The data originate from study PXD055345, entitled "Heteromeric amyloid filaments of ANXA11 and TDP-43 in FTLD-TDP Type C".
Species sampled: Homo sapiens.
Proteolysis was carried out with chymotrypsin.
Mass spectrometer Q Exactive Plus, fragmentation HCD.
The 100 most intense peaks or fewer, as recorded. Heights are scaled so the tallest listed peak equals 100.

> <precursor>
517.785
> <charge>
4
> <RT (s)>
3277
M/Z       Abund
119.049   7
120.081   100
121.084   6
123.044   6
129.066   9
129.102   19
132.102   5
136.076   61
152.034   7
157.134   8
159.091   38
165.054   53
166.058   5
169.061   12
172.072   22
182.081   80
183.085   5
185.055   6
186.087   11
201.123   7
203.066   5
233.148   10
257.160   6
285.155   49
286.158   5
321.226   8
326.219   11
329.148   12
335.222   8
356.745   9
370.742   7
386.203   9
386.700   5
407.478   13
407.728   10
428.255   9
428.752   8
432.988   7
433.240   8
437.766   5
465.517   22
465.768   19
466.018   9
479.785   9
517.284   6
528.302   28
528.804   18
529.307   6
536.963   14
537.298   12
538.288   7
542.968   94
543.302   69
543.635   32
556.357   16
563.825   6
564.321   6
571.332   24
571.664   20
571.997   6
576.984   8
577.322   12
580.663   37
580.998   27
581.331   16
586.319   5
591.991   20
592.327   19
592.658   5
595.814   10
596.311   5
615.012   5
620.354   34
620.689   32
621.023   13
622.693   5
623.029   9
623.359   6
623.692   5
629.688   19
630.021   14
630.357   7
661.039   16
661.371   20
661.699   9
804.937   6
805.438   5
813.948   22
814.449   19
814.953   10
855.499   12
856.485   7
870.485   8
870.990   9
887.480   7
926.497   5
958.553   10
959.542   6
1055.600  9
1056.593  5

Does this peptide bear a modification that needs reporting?
No.

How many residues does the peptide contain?
Residues: 18.

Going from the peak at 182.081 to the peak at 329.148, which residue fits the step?
Gap of 147.067 observed, consistent with residue mass 147.068 for phenylalanine (F).

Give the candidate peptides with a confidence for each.
AIRSKIADGSVKREDIFY
Match confidence: very high, 99%

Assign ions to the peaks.
120.08 F immonium, 542.97 b15³⁺, 182.08 y1, 543.30 b15³⁺ isotope, 136.08 Y immonium, 580.66 b16³⁺, 543.64 b15³⁺ 2nd isotope, 581.00 b16³⁺ isotope, 813.95 b15²⁺, 629.69 b17³⁺, 814.45 b15²⁺ isotope, 556.36 b5, 581.33 b16³⁺ 2nd isotope, 630.02 b17³⁺ isotope, 855.50 b8, 329.15 y2, 326.22 b6-H2O²⁺, 814.95 b15²⁺ 2nd isotope, 428.26 b4, 386.20 y9³⁺, 870.99 b16²⁺ isotope, 335.22 b6²⁺, 157.13 a2, 870.49 b16²⁺, 630.36 b17³⁺ 2nd isotope, 370.74 b7²⁺, 121.08 F immonium isotope, 804.94 b15-H2O²⁺, 183.09 y1 isotope, 805.44 b15-H2O²⁺ isotope

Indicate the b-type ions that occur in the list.
b4, b5, b6, b7, b8, b15, b16 and b17.

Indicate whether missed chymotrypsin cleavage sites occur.
Cleavage did not occur after F17; the total is 1.

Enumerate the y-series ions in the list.
y1, y2 and y9.